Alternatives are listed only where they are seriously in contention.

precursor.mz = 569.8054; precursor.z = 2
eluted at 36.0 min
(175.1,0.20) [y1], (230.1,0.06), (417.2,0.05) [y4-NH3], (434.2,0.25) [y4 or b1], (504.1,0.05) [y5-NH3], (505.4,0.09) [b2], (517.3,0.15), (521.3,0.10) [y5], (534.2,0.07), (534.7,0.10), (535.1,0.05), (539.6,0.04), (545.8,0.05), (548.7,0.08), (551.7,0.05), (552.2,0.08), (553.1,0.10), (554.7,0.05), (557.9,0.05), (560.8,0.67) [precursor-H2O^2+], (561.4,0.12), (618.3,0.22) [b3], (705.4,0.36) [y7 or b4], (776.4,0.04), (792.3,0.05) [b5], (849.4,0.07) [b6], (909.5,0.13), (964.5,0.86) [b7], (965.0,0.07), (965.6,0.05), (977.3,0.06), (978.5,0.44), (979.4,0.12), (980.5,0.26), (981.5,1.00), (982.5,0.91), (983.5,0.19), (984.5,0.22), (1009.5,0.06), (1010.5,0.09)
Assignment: [+304.2071]-EALSSGDR (99%)
PTMs: a TMTpro tag on the N-terminus; Elemental formula: C40[13C]7H80N12[15N]2O18; Error: +1.0 ppm; Intensity explained: 39%; Backbone bonds with an ion: 5 of 7; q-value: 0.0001; Organism: Streptomyces formicae

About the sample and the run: Species of origin: Streptomyces formicae. Experimental condition: material: whole-cell biomass; medium: SFM agar; time: 5 days growth. Digestion: trypsin. Recorded with CID fragmentation (instrument: Orbitrap Eclipse). The fragment scans are low resolution (about ±0.5 m/z).